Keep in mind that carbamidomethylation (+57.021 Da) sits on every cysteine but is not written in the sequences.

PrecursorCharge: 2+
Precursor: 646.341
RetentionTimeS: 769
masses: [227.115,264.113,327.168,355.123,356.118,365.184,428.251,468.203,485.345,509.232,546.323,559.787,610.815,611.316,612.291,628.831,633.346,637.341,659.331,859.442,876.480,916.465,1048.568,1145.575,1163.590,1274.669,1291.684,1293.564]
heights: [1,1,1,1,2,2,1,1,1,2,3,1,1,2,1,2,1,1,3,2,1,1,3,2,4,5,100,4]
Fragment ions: 546.323: y5, 633.346: y6 +S, 876.480: y9 +GSV, 1048.568: y11 +AT, 1163.590: y12 +D, 659.331: b7, 1145.575: b12, 859.442: y9-NH3, 637.341: precursor-H2O 2+, 1291.684: precursor
Top hit: KDATGSVSQISAK, 0.90
Modifications: none
Elemental formula: C53H94N16O21
Calculated monoisotopic mass: 1290.6779 Da
Explained intensity: 80%
Order not shown by the fragments: A3-T4, G5-V7, Q9-A12

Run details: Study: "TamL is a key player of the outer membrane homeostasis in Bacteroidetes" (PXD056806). The specimen is from Flavobacterium johnsoniae. Sample details: medium: CYE medium. Proteolysis: trypsin. Mass spectrometer: timsTOF Pro.